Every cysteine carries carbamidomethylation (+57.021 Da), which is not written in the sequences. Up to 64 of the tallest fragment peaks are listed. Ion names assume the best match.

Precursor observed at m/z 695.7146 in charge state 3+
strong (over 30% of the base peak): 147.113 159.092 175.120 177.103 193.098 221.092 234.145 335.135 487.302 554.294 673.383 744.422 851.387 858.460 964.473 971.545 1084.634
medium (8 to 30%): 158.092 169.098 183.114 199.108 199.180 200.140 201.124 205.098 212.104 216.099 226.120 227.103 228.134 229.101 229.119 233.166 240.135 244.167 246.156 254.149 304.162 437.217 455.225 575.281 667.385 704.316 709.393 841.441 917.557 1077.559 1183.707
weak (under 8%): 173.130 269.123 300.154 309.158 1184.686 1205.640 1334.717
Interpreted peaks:
* 175.120 = y1 +R
* 487.302 = y4 +AIQ
* 673.383 = y5 +W
* 744.422 = y6 +A
* 858.460 = y7 +N
* 971.545 = y8 +I
* 1084.634 = y9 +I
* 1183.707 = y10 +V
* 221.092 = b2 +GY
* 335.135 = b3 +N
* 158.092 = y1-NH3
* 841.441 = y7-NH3
* 193.098 = a2
* 169.098 = internal-PA
* 200.140 = internal-NI-CO
* 226.120 = internal-PAG
* 228.134 = internal-NI
* 455.225 = internal-PAGTQ
* 554.294 = internal-PAGTQV
* 159.092 = imm W
Best candidate: GYNIPAGTQVIINAWAIQR
Match confidence: 0.99
Modifications: none
Theoretical neutral mass: 2084.1167 Da
Bonds covered: 10 of 18
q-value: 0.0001
Neutral mass: 2084.122 Da
Order taken from the database: G1-Y2, I4-Q9, A16-Q18

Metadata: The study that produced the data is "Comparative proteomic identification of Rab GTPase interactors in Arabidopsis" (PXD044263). Source species: Arabidopsis thaliana. Recorded for this sample: strain: Col-0; material: roots; treatment: naphthyl acetic acid; dose: 5 µM; time: 3 days after treatment (17 days growth); medium: 0.3x Murashige and Skoog, 1% sucrose, liquid; extract: anti-GFP co-immunoprecipitation of crosslinked microsomes. enzyme=trypsin. Mass spectrometer: Q Exactive.